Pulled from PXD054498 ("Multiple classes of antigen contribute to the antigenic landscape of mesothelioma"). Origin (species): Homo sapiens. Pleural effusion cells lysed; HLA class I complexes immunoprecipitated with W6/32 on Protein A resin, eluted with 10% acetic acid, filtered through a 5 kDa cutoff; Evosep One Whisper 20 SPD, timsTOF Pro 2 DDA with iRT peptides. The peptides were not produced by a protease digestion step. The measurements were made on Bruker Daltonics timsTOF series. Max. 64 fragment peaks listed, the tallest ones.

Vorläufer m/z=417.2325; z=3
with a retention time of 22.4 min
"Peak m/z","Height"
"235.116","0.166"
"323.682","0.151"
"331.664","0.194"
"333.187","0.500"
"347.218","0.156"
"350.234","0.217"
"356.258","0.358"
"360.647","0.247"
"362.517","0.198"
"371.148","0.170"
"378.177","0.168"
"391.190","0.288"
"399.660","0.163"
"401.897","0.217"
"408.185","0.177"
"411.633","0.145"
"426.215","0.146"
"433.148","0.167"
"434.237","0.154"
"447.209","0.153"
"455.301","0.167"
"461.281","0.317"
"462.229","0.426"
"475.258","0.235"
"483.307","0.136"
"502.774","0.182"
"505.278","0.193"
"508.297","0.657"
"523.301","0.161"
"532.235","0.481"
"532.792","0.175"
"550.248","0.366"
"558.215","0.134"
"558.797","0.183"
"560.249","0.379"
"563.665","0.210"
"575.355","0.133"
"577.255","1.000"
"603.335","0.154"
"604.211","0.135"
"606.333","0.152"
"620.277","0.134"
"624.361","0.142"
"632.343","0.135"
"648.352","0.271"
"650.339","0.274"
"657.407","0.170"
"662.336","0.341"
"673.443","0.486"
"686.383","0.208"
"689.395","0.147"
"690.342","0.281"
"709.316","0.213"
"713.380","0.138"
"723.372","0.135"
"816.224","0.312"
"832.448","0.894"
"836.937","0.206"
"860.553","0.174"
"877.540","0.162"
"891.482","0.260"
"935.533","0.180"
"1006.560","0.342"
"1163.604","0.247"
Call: GEKFDIVKKW, very strong
Modified residues: none | Calculated mass: 1248.6867 Da | Share of listed intensity explained: 28% | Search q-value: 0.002 | Protein match: Arfaptin-2 (ARFIP2, P53365) | Residues: 90-99 | Residues the ladder does not order: G1-K3
Explained peaks: 333.187 y2, 356.258 VKK internal, 391.190 KFD internal, 434.237 a4, 461.281 y3, 462.229 b4, 523.301 b9++, 577.255 b5, 662.336 a6, 673.443 y5, 690.342 b6, 935.533 y7